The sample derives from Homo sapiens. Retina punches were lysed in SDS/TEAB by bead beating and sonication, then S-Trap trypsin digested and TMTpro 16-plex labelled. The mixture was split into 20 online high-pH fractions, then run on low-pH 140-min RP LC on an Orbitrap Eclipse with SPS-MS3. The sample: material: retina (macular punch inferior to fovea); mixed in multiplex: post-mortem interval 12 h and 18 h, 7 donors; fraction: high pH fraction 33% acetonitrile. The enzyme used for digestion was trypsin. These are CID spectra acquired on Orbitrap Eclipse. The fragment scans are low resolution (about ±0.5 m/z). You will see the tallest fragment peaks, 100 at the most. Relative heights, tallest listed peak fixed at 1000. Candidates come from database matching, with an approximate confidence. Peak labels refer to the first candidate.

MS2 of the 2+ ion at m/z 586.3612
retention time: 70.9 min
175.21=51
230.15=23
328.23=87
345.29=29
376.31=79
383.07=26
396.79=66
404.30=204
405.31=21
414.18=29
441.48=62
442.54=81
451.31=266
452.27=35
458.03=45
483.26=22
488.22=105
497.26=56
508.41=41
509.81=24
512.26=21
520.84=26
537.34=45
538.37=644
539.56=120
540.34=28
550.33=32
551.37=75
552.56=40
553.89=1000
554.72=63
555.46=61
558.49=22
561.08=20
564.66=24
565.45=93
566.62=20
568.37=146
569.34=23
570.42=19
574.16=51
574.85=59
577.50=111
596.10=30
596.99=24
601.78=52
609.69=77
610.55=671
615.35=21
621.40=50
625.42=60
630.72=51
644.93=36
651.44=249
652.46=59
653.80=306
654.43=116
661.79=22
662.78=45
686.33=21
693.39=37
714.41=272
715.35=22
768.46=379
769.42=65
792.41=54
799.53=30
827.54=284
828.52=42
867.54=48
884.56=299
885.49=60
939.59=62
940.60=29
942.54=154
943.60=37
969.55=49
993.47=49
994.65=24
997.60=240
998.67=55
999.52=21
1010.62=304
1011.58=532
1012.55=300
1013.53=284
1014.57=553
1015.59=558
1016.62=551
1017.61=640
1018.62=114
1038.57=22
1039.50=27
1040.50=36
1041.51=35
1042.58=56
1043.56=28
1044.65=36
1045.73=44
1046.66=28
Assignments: 175.21 = y1+, 328.23 = y3-NH3+, 345.29 = y3+, 376.31 = a1+, 404.30 = b1+, 405.31 = b1+ isotope, 551.37 = b2+, 577.50 = precursor-H2O++, 621.40 = y5+, 714.41 = b3+, 715.35 = b3+ isotope, 768.46 = y6+, 769.42 = y6+ isotope, 799.53 = a4+, 827.54 = b4+, 828.52 = b4+ isotope, 884.56 = b5+, 885.49 = b5+ isotope, 997.60 = b6+, 998.67 = b6+ isotope
Candidate: [+304.2071]-VFYIGLR [90%]
PTMs: a TMTpro tag on the N-terminus | Elemental formula: C51[13C]7H91N11[15N]2O12 | Mass error: -0.6 ppm | Cleavages seen: 6 of 6 | From protein: PITH domain-containing protein 1 (PITHD1, Q9GZP4) | Position in protein: 167-173 | Taxon: Homo sapiens | Neutral mass: 1170.708 Da | Residues whose order the peaks leave open: none